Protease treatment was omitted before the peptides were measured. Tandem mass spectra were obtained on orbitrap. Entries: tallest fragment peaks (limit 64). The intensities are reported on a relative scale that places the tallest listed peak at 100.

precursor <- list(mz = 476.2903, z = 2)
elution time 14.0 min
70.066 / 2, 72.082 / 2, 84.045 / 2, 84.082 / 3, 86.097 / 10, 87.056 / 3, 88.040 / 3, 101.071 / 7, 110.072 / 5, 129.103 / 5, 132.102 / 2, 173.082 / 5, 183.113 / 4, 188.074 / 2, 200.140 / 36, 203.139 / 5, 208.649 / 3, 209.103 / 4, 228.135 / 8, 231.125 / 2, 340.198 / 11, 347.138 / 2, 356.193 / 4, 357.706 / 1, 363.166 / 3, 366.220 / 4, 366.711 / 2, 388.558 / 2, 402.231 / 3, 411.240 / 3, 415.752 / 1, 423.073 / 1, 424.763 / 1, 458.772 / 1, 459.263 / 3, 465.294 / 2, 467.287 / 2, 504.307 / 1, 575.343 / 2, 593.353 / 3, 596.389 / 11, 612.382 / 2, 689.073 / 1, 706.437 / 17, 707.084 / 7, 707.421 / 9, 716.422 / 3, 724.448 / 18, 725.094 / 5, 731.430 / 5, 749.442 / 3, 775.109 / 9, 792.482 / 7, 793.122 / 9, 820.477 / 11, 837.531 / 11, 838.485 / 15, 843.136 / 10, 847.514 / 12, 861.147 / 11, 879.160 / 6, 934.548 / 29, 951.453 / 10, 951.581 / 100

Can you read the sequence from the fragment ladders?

Precursor at m/z 476.2903 and 2+, hence neutral mass 950.566 Da.

The y-ion series, read from the C-terminus, with a start of 19.018 (water plus a proton):
y1 132.102: +113.084 = L/I
y2 203.139: +71.037 = A
y3 340.198: +137.059 = H
y5 596.389: +256.191 = tentatively K + K
y6 724.448: +128.059 = Q
y7 837.531: +113.083 = L/I
Between the last y ion and the whole peptide (MH+): 114.04 = N

b series, N-terminal end first, starting from the mass of a proton (1.007):
b2 228.135: +227.128 = perhaps A + R, or L/I + N, or Q + V (order unknown)
b3 356.193: +128.058 = Q
b5 612.382: +256.189 = tentatively K + K
b6 749.442: +137.060 = H
b7 820.477: +71.035 = A
End of the b ladder to MH+ - H2O: 113.09 = L/I

Result: NLQ<256.189>HAL, incomplete where a mass is shown. Read L as L or I.

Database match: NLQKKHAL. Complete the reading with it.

KK weighs 256.190, for the gap of 256.189.
Peptide mass: 950.566 Da (calculated).

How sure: 99%
Peak identities: y1 (132.102) | y2 (203.139) | y3 (340.198) | y5 (596.389) | y6 (724.448) | y7 (837.531) | b2 (228.135) | b3 (356.193) | b5 (612.382) | b6 (749.442) | b7 (820.477) | y6-NH3 (707.421) | b6-H2O (731.430) | b6-H2O++ (366.220) | b6-NH3++ (366.711) | b7-NH3++ (402.231) | a1 (87.056) | a2 (200.140) | a7 (792.482) | prec-H2O++ (467.287) | internal KKHA (465.294) | immonium Q-NH3 (84.045) | immonium K-NH3 (84.082) | immonium L/I (86.097) | immonium Q (101.071) | immonium H (110.072)